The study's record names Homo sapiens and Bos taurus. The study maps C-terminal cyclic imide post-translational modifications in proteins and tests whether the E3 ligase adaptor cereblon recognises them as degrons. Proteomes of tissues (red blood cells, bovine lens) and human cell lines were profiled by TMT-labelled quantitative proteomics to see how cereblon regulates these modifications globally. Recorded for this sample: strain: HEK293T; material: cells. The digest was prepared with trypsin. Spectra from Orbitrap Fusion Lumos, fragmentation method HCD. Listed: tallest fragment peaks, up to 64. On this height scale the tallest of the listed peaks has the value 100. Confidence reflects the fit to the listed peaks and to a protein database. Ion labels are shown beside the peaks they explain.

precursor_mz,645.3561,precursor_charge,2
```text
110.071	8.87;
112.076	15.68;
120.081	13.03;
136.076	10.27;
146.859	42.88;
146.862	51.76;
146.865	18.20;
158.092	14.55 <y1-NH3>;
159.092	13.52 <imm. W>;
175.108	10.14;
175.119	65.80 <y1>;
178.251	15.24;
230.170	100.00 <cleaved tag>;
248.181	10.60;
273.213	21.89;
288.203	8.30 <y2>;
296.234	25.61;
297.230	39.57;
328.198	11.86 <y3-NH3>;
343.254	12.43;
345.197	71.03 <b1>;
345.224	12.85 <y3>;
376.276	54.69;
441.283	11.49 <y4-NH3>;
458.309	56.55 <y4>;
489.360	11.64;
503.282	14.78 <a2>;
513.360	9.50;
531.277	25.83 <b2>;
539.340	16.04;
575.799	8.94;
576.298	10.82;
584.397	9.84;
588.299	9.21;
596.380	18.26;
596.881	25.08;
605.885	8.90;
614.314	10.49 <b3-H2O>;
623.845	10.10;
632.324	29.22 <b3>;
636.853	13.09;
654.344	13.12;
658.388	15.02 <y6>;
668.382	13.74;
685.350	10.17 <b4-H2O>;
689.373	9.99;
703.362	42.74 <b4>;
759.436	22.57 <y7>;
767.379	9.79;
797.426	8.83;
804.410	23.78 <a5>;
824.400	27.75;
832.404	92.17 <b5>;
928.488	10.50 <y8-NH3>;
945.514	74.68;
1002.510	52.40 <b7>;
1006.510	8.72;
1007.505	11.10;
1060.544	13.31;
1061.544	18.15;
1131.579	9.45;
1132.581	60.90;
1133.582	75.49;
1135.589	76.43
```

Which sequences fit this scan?
[TMT6plex]-DWTAELGIR
Confidence: 99%

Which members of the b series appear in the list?
b1, b2, b3, b4, b5 and b7.

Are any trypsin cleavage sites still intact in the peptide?
None.

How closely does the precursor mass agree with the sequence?
The calculated m/z comes out at 645.3562, for an error of -0.2 ppm.